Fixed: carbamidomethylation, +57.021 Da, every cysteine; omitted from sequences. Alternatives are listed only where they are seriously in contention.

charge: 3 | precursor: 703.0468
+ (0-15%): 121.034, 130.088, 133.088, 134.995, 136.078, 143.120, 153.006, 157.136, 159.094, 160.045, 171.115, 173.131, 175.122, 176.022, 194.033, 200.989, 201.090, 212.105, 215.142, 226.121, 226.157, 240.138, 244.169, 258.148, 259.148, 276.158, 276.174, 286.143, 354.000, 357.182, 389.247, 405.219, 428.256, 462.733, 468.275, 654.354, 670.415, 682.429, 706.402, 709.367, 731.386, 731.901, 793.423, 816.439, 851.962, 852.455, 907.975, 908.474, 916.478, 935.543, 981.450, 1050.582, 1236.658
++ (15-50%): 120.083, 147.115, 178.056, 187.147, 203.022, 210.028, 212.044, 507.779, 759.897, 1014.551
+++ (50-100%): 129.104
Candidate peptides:
#1 FKEALGGPAWDYRNIIEK (90%)
Elemental formula: C98H147N25O27; Calculated monoisotopic mass: 2106.0898 Da; Intensity explained: 46%; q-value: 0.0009; Protein match: Inositol 1,4,5-trisphosphate-gated calcium channel ITPR2 (Itpr2, Q9Z329); Protein positions: 1588-1605; Species: Mus musculus; Order not shown by the fragments: F1-K2, G7-P8, Y12-I15
Interpreted peaks: {"129.104": "y1-H2O", "120.083": "imm. F", "759.897": "y13^2+", "147.115": "y1", "258.148": "y2-H2O", "136.078": "imm. Y", "916.478": "b16^2+", "130.088": "y1-NH3", "405.219": "b3", "159.094": "imm. W", "851.962": "y15^2+", "816.439": "y14^2+", "276.174": "b2", "226.121": "int GPA", "468.275": "y7^2+", "654.354": "y10^2+", "276.158": "y2", "389.247": "y3", "212.105": "int GGP", "1050.582": "y8", "731.386": "y12^2+", "908.474": "b16-NH3^2+ iso1", "935.543": "y7", "1236.658": "y9", "259.148": "b2-NH3", "907.975": "b16-NH3^2+"}

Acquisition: Sample: Mus musculus. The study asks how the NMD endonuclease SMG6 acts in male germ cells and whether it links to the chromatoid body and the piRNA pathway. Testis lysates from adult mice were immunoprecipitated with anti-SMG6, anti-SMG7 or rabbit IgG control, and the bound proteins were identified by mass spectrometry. Recorded for this sample: material: testis lysate; treatment: immunoprecipitation with anti-SMG7. The digestion used trypsin. Instrument: LTQ Orbitrap Elite (fragmentation by HCD).